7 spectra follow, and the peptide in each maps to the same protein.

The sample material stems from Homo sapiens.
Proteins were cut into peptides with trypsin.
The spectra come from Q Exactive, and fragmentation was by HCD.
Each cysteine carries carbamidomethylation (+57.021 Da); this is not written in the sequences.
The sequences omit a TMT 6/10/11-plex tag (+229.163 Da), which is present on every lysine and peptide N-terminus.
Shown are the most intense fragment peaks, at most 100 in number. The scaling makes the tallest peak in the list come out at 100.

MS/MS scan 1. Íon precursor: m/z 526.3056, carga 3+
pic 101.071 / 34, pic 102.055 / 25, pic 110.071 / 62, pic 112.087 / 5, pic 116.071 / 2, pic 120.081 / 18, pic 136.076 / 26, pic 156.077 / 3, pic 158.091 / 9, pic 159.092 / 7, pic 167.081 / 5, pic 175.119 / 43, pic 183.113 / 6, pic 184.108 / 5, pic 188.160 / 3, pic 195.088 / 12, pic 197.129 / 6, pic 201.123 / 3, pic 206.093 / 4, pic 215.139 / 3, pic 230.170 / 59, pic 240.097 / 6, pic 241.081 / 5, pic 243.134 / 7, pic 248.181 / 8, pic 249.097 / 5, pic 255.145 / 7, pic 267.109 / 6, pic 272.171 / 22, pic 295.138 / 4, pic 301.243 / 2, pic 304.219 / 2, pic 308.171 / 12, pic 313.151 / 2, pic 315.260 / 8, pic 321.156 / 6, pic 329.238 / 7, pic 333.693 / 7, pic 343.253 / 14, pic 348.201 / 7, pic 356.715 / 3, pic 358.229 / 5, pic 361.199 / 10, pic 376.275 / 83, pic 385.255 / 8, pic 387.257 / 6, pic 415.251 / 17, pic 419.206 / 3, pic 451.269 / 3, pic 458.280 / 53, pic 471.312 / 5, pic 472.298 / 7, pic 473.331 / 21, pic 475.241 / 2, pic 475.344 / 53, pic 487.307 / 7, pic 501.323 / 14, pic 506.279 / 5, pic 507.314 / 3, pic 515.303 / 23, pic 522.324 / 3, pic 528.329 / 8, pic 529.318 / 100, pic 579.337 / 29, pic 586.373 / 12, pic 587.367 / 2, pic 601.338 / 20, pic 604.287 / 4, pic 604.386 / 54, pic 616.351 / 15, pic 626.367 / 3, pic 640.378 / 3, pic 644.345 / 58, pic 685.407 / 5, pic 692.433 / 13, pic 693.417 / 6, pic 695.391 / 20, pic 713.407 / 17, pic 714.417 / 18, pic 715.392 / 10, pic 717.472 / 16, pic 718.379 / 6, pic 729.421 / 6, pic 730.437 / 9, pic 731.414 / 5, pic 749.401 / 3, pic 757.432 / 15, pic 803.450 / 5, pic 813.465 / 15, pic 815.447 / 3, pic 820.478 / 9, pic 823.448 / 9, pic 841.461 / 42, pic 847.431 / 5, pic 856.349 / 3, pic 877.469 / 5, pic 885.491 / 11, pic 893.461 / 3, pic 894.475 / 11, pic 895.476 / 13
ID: VGEEIQIGHIPR (very high)
Assignments: y_1 (175.12) | y_2 (272.17) | y_3 (385.26) | y_5 (579.34) | y_7 (820.48) | b_1 (329.24) | b_3 (515.30) | b_4 (644.35) | b_5 (757.43) | b_6 (885.49) | y_1-NH3 (158.09) | y_2-NH3 (255.15) | y_7-NH3 (803.45) | a_1 (301.24) | a_3 (487.31) | a_4 (616.35) | internal IGH (308.17) | internal HIP (348.20) | immonium Q (101.07) | immonium E (102.06) | immonium H (110.07) | immonium R-NH3 (112.09) | whole tag (230.17)

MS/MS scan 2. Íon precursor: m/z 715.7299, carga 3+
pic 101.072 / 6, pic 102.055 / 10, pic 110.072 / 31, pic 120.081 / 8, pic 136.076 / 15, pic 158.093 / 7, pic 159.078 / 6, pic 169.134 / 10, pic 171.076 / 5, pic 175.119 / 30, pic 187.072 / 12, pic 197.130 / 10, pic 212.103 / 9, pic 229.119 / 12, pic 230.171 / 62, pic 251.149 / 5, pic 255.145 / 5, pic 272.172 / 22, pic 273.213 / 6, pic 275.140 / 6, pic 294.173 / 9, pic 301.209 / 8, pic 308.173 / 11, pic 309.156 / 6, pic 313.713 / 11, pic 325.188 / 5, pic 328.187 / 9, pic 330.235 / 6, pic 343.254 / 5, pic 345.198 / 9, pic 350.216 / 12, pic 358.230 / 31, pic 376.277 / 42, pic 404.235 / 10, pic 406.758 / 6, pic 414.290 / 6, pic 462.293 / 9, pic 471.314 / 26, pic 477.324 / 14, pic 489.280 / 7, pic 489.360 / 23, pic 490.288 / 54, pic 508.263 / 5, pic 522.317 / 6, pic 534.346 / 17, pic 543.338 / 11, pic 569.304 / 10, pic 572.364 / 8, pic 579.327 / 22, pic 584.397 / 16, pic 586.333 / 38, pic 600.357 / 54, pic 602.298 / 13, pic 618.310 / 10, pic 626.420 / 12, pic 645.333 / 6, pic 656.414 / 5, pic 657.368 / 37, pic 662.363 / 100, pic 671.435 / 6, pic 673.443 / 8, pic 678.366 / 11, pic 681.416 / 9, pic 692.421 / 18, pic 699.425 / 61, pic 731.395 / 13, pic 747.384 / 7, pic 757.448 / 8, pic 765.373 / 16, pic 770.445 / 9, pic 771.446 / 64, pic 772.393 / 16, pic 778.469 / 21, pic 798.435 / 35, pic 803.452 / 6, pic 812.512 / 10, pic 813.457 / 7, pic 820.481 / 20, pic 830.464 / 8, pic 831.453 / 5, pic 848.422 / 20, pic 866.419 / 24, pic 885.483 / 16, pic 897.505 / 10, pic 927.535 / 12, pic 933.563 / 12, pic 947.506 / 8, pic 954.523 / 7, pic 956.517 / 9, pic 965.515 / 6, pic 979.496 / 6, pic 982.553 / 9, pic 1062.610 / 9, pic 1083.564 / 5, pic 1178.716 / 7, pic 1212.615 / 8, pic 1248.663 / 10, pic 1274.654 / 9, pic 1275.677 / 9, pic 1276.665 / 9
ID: PYPPNVGEEIQIGHIPR (very high)
Assignments: y_1 (175.12) | y_2 (272.17) | y_4 (522.32) | y_6 (692.42) | y_7 (820.48) | y_8 (933.56) | y_9 (1062.61) | y_11 (1248.66) | y_13++ (731.40) | b_2 (490.29) | b_5 (798.44) | b_6 (897.51) | b_7 (954.52) | b_8 (1083.56) | b_9 (1212.62) | y_1-NH3 (158.09) | y_2-NH3 (255.15) | y_7-NH3 (803.45) | a_2 (462.29) | a_5 (770.45) | internal IGH (308.17) | internal PPN (309.16) | immonium Q (101.07) | immonium E (102.06) | immonium H (110.07) | immonium Y (136.08) | whole tag (230.17)

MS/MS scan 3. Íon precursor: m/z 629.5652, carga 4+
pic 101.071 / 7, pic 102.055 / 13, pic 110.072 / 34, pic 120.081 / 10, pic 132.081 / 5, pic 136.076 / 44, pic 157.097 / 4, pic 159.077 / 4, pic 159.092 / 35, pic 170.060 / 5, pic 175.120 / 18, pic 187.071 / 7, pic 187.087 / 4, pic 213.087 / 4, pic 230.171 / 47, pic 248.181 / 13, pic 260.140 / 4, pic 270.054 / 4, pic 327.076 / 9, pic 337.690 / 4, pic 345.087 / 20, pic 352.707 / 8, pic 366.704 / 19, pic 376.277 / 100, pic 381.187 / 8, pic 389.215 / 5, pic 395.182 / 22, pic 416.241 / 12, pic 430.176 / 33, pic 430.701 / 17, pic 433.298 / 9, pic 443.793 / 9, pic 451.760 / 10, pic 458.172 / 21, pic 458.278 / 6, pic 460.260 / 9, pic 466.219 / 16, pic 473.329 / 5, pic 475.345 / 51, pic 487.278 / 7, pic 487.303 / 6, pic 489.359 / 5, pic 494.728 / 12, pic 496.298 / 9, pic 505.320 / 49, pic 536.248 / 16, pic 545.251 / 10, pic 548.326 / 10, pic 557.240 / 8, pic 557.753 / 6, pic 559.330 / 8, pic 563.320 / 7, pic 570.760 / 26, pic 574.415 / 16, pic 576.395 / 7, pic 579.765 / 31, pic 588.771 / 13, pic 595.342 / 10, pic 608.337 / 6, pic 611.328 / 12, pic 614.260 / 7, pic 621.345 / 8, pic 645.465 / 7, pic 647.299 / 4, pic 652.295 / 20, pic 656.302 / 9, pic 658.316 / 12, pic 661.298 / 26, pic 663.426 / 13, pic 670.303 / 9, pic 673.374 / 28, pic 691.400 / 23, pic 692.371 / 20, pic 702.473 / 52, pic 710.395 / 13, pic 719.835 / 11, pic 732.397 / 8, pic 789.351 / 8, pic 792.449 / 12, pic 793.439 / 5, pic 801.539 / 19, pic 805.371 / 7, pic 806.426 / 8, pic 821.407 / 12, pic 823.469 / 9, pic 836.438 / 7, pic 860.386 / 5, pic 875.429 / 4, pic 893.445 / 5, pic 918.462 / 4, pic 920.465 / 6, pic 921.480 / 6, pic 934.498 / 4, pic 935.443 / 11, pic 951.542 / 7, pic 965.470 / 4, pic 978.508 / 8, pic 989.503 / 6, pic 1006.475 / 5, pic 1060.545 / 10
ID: CFDHAAGTSYVVGETWEK (very high)
Assignments: y_1 (376.28) | y_2 (505.32) | y_3 (691.40) | y_4 (792.45) | y_5 (921.48) | y_6 (978.51) | b_3 (652.30) | b_4 (789.35) | b_4++ (395.18) | b_5 (860.39) | b_5++ (430.70) | b_6++ (466.22) | b_7++ (494.73) | b_8++ (545.25) | b_9++ (588.77) | b_10++ (670.30) | b_11++ (719.84) | y_2-H2O (487.30) | y_3-NH3++ (337.69) | y_7-NH3 (1060.55) | b_8-H2O++ (536.25) | b_9-H2O++ (579.77) | b_10-H2O++ (661.30) | internal VG (157.10) | internal GT (159.08) | internal GE (187.07) | immonium E (102.06) | immonium H (110.07) | immonium F (120.08) | immonium Y (136.08) | immonium W (159.09) | whole tag (230.17)

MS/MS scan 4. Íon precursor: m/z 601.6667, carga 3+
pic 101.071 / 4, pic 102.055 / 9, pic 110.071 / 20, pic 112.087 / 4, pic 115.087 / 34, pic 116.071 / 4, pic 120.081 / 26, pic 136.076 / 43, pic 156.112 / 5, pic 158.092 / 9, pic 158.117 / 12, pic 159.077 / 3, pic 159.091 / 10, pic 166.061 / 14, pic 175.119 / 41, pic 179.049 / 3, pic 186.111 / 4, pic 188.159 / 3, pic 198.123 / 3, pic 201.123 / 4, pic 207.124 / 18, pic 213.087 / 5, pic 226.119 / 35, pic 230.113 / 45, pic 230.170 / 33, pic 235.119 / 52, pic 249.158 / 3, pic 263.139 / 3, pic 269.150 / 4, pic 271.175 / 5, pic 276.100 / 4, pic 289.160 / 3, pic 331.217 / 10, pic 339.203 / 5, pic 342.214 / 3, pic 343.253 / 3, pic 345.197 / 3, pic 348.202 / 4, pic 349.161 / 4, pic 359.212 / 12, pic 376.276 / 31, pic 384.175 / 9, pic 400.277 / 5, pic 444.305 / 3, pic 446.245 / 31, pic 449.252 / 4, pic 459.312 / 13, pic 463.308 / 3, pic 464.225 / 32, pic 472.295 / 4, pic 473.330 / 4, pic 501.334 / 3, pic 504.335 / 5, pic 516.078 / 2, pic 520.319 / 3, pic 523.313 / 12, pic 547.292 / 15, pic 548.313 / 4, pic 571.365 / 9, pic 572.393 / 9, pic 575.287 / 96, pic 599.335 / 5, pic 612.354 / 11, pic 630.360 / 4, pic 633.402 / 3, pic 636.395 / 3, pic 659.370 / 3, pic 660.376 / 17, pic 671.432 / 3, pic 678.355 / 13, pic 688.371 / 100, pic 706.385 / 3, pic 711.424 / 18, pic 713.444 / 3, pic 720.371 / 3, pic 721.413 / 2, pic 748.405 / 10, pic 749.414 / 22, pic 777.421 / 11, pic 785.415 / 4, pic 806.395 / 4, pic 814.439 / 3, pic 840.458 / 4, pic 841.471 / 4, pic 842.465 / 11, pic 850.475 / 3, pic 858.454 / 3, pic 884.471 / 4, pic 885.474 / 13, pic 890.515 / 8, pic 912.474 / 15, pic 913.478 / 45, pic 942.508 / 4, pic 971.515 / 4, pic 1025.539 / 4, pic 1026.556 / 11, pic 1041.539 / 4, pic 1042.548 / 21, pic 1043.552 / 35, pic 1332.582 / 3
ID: TDELPQLVTLPHPN (very high)
Assignments: y_2 (230.11) | y_4 (464.23) | y_5++ (289.16) | y_6 (678.36) | y_7 (777.42) | y_8 (890.52) | b_1 (331.22) | b_2 (446.25) | b_3 (575.29) | b_4 (688.37) | b_5 (785.42) | b_6 (913.48) | b_7 (1026.56) | y_2-NH3 (213.09) | y_3-H2O (349.16) | a_3 (547.29) | a_4 (660.38) | internal LPQ (339.20) | internal LPH (348.20) | internal TLPH (449.25) | immonium Q (101.07) | immonium E (102.06) | immonium H (110.07) | whole tag (230.17)

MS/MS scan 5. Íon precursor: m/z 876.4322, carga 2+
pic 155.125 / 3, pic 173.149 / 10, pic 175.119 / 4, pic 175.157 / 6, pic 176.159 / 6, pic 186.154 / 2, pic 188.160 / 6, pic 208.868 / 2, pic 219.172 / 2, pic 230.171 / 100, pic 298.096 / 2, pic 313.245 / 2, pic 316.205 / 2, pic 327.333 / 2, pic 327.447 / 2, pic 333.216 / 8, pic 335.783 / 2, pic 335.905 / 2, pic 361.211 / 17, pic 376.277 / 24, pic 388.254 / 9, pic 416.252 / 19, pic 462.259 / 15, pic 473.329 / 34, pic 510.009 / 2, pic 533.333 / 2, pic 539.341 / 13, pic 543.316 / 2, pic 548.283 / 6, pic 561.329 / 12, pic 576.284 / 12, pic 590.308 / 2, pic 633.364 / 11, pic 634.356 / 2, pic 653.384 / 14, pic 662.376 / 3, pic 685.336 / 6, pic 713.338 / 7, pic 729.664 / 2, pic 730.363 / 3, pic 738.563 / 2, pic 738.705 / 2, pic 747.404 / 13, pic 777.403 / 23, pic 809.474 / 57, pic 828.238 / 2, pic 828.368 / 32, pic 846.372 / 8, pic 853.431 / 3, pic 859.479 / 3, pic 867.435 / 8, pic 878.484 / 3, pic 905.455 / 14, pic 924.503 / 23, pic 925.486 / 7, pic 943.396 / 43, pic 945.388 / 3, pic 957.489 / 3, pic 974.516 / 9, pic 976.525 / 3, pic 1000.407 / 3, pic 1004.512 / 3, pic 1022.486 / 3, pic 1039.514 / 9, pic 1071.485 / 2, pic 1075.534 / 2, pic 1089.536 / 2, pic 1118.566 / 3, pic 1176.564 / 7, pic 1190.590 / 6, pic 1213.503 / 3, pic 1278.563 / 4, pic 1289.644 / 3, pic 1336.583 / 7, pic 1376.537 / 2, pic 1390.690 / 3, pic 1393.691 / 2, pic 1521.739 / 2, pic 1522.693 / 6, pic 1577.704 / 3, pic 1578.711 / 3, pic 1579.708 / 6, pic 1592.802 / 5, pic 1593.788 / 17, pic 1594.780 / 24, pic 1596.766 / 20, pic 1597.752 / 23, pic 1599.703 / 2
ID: WCHDN(+0.98)GVNYK (very high)
Assignments: y_1 (376.28) | y_2 (539.34) | y_3 (653.38) | y_5 (809.47) | y_6 (924.50) | y_7 (1039.51) | b_1 (416.25) | b_2 (576.28) | b_3 (713.34) | b_4 (828.37) | b_5 (943.40) | b_6 (1000.41) | a_1 (388.25) | a_2 (548.28) | a_3 (685.34) | p-H2O++ (867.44) | whole tag (230.17)

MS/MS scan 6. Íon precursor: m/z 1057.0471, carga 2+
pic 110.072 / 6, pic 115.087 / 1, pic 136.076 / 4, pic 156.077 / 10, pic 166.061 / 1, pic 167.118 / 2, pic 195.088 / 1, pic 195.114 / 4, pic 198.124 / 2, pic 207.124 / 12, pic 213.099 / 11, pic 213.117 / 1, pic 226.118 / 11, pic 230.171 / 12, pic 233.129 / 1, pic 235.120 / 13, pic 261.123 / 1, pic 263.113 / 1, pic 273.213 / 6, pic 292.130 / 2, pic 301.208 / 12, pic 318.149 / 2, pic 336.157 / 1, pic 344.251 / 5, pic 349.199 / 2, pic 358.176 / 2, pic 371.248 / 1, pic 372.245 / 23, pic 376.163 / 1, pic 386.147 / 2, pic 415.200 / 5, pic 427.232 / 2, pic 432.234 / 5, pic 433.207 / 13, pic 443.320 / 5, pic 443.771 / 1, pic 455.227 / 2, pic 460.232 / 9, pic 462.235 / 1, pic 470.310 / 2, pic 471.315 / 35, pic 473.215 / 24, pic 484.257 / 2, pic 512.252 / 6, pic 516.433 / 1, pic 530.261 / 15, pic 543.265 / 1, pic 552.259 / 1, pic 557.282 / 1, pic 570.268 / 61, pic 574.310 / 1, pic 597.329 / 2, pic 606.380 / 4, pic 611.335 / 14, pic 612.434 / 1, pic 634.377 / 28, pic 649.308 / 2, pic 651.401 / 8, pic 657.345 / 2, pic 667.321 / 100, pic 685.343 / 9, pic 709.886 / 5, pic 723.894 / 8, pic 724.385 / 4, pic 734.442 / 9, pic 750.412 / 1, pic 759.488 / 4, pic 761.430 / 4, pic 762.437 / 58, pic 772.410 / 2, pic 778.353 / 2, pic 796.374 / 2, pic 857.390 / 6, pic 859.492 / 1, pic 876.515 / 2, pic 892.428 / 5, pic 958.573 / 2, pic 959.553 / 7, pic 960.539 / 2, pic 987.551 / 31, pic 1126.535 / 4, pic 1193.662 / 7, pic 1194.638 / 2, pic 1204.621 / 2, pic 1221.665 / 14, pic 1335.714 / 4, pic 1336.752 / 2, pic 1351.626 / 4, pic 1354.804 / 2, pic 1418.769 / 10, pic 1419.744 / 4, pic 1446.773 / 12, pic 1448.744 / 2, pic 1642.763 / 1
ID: AAVYQPQPHPQPPPYGH (very high)
Assignments: y_1 (156.08) | y_2 (213.10) | y_3 (376.16) | y_4 (473.22) | y_5 (570.27) | y_6 (667.32) | y_8 (892.43) | y_10 (1126.54) | y_14 (1642.76) | b_1 (301.21) | b_2 (372.25) | b_3 (471.32) | b_4 (634.38) | b_5 (762.44) | b_6 (859.49) | b_7 (987.55) | b_9 (1221.67) | b_9++ (611.34) | b_11 (1446.77) | b_11++ (723.89) | b_12++ (772.41) | y_2-H2O (195.09) | y_7-NH3 (778.35) | b_9-NH3 (1204.62) | a_1 (273.21) | a_2 (344.25) | a_3 (443.32) | a_4 (606.38) | a_5 (734.44) | a_7 (959.55) | a_9 (1193.66) | a_11 (1418.77) | internal PP-CO (167.12) | internal PP (195.11) | internal QP-CO (198.12) | internal PH-CO (207.12) | internal QP (226.12) | internal PY-CO (233.13) | internal PH (235.12) | internal PY (261.12) | internal YQ (292.13) | internal PPY (358.18) | internal PPYG (415.20) | internal PPPY (455.23) | internal PQPH (460.23) | internal AVYQ (462.24) | internal PPPYG (512.25) | internal PQPHP (557.28) | internal PQPHPQ (685.34) | immonium H (110.07) | immonium Y (136.08) | whole tag (230.17)

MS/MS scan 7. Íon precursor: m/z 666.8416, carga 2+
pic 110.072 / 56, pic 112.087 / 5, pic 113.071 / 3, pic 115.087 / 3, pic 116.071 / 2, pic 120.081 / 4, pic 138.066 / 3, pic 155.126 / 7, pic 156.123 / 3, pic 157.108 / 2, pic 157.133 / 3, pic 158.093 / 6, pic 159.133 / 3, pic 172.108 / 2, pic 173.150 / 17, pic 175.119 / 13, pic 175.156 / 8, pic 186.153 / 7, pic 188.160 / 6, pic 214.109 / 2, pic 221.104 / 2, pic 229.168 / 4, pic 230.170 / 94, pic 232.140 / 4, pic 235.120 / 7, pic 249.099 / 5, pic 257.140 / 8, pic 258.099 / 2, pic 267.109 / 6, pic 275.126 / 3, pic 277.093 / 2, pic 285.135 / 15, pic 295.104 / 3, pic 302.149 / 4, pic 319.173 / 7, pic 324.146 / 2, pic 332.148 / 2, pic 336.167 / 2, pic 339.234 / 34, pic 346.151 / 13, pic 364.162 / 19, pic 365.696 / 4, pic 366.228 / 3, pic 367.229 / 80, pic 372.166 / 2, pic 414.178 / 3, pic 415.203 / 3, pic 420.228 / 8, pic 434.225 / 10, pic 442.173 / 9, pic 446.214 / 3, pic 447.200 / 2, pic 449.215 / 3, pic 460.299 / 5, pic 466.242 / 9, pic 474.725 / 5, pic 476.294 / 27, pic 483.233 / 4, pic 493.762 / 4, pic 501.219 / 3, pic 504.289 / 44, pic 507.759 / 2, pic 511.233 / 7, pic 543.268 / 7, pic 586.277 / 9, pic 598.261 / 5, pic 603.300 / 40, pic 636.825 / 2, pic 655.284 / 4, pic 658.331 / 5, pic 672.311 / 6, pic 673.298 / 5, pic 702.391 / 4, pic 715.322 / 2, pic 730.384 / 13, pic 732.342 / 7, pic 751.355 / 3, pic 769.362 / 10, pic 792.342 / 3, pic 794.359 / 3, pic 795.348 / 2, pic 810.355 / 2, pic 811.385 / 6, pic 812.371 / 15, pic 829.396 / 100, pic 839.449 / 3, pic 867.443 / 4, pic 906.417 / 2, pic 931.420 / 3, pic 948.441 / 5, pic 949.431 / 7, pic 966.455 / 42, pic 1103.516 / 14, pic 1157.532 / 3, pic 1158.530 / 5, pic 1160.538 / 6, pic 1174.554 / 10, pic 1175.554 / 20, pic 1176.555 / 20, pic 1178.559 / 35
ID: HHPEHFSGR (very high)
Assignments: y_1 (175.12) | y_2 (232.14) | y_3 (319.17) | y_4 (466.24) | y_5 (603.30) | y_6 (732.34) | y_7 (829.40) | y_7++ (415.20) | y_8 (966.46) | b_1 (367.23) | b_2 (504.29) | b_4 (730.38) | b_4++ (365.70) | b_5 (867.44) | b_5++ (434.23) | b_6++ (507.76) | y_1-H2O (157.11) | y_1-NH3 (158.09) | y_4-NH3 (449.22) | y_5-NH3 (586.28) | y_6-NH3 (715.32) | y_7-H2O (811.39) | y_7-NH3 (812.37) | y_8-H2O (948.44) | y_8-NH3 (949.43) | y_8-H2O++ (474.73) | a_1 (339.23) | a_2 (476.29) | a_4 (702.39) | a_5 (839.45) | p-NH3++ (658.33) | internal HP (235.12) | internal EH-H2O (249.10) | internal HF-CO (257.14) | internal EH (267.11) | internal HF (285.14) | internal HPE-H2O (346.15) | internal HPE (364.16) | internal HFS (372.17) | internal EHF (414.18) | internal HPEH (501.22) | internal PEHF (511.23) | internal PEHFS (598.26) | internal PEHFSG (655.28) | immonium H (110.07) | immonium R-NH3 (112.09) | immonium F (120.08) | whole tag (230.17)

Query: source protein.
Fibronectin (FN1, P02751).